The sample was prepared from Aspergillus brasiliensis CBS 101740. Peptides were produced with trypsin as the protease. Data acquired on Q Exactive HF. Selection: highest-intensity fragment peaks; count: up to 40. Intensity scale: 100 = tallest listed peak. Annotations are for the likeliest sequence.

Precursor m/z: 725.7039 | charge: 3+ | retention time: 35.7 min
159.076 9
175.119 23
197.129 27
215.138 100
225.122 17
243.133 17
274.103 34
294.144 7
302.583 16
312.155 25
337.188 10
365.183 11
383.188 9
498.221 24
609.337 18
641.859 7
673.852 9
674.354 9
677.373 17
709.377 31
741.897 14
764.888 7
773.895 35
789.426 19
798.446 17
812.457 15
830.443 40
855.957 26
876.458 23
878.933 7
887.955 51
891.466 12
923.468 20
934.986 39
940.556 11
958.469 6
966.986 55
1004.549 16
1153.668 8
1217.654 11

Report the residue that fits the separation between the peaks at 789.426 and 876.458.
Gap: 87.032 | Match: serine (S) | Residue mass: 87.032

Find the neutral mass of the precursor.
2174.090 Da; that is (m/z − 1.00728) times 3.

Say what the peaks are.
159.076	internal SA
175.119	y1
215.138	a2
225.122	b2-H2O
243.133	b2
274.103	internal SAD
312.155	b3-H2O
383.188	b4-H2O
498.221	b5-H2O
609.337	y11++
641.859	y12-CH4SO++
673.852	y12++
674.354	y5-H2O
677.373	y13-CH4SO++
709.377	y13++
741.897	y14-CH4SO++
764.888	y14-H2O++
773.895	y14++
789.426	y6
812.457	y7-CH4SO
830.443	y15++
855.957	y16-CH4SO++
876.458	y7
878.933	y16-H2O++
887.955	y16++
891.466	y17-CH4SO++
923.468	y17++
934.986	y18-CH4SO++
940.556	y8-CH4SO
958.469	y18-NH3++
966.986	y18++
1004.549	y8
1153.668	y11-CH4SO
1217.654	y11

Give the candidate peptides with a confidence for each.
ELSADLEAEGGVKSPEM(+15.99)LKR, 99%

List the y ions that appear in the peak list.
y1, y6, y7, y8, y11, y12, y13, y14, y15, y16, y17 and y18.

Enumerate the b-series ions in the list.
b2.

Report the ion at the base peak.
The ion a2 accounts for m/z 215.138: the first 2 residues (EL), charge 1+, minus CO.

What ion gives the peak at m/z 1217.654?
m/z 1217.654 is identified as y11, representing the last 11 residues (GGVKSPEMLKR), charge 1+.